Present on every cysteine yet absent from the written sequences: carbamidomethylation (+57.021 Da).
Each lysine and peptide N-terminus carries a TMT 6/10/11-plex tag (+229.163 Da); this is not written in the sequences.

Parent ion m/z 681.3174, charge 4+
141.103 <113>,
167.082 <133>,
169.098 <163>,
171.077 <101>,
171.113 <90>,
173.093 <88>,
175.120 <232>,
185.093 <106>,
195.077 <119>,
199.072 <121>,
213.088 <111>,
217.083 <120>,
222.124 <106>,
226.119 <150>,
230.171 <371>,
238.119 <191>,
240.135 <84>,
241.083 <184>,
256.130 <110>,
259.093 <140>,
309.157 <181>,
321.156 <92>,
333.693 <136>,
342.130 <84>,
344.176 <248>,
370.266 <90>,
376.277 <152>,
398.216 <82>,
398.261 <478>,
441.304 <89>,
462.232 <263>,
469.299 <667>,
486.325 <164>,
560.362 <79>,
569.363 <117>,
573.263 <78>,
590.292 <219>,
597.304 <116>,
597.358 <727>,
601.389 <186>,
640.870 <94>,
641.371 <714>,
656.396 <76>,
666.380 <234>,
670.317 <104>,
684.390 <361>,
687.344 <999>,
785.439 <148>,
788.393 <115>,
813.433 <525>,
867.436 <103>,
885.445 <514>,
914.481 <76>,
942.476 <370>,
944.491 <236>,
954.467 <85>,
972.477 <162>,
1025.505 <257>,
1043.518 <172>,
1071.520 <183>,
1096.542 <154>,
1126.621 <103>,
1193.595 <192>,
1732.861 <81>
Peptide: PAAQSEEETATSPAAS(ph)PTPQSAER
Assignment confidence: favoured, 75%
Also possible: PAAQSEEETATS(ph)PAASPTPQSAER, outside chance, 20%
The fragments leave the site open.
From protein: Eukaryotic translation initiation factor 3 subunit B (Eif3b, Q8JZQ9)
Explained peaks for the first candidate: 175.120: y1, 462.232: y4, 590.292: y5, 687.344: y6, 344.176: y6^2, 788.393: y7, 885.445: y8, 398.261: b2, 469.299: b3, 597.358: b4, 684.390: b5, 813.433: b6, 942.476: b7, 1071.520: b8, 573.263: y5-NH3, 670.317: y6-NH3, 867.436: y8-H2O, 954.467: y9-H3PO4, 1025.505: y10-H3PO4, 1096.542: y11-H3PO4, 1193.595: y12-H3PO4, 597.304: y12-H3PO4^2, 666.380: b5-H2O, 370.266: a2, 441.304: a3, 569.363: a4, 656.396: a5, 785.439: a6, 914.481: a7, 1043.518: a8, 141.103: internal PA-CO, 167.082: internal SP-H2O, 169.098: internal PA, 173.093: internal TA, 185.093: internal SP, 199.072: internal SE-H2O, 217.083: internal SE, 226.119: internal PQ, 238.119: internal SPA-H2O, 240.135: internal PAA, 241.083: internal EE-H2O, 256.130: internal SPA, 259.093: internal EE, 230.171: tag ion

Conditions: This one is from Mus musculus. Experimental condition: strain: C57BL/6J; material: pancreatic islets.